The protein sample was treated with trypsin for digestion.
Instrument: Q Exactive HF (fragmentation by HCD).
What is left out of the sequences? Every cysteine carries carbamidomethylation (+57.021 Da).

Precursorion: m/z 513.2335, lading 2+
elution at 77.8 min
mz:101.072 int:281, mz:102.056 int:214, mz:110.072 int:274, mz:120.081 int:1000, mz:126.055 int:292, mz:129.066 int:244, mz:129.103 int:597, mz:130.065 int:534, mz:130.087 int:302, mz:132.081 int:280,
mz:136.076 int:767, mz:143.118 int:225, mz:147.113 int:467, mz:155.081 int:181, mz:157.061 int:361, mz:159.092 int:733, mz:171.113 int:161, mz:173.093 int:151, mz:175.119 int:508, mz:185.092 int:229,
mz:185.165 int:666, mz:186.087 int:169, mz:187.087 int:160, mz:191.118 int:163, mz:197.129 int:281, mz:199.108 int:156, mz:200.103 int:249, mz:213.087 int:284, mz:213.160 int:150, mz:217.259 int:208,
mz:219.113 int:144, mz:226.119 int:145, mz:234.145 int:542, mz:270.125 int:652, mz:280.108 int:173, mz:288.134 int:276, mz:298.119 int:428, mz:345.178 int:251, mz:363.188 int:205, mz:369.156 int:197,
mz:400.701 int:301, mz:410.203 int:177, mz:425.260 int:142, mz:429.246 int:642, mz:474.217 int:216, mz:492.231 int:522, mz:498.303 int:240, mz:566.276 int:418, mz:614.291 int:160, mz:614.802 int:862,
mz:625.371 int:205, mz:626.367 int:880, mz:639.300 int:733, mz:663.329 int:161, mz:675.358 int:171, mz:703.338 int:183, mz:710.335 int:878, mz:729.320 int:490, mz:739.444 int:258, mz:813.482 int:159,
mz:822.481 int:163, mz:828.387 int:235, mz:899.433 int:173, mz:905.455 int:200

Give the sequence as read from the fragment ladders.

The neutral mass is 1024.452 Da for the 2+ precursor at m/z 513.2335.

y ladder, starting at 19.018 for water plus a proton, read from the C-terminus:
y1 147.113: +128.095 = K
y2 234.145: +87.032 = S
y3 363.188: +129.043 = E
y4 492.231: +129.043 = E
y5 639.300: +147.069 = F
y6 710.335: +71.035 = A
From the last y ion to the intact peptide (MH+): 315.12 = tentatively E + W, order unknown

That gives {315.12}AFEESK; these steps do not settle the rest.

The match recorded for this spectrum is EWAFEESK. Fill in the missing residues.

EW accounts for the 315.12 gap (calc. 315.122).
The peptide's calculated mass is 1024.450 Da.

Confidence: 99%
Annotated peaks: 120.081 is imm(F) | 710.335 is y(6) | 639.300 is y(5) | 159.092 is imm(W) | 129.103 is y(1)-H2O | 234.145 is y(2) | 492.231 is y(4) | 147.113 is y(1) | 298.119 is b(2)-H2O | 130.087 is y(1)-NH3 | 288.134 is a(2) | 345.178 is y(3)-H2O | 474.217 is y(4)-H2O | 102.056 is a(1) | 363.188 is y(3) | 369.156 is b(3)-H2O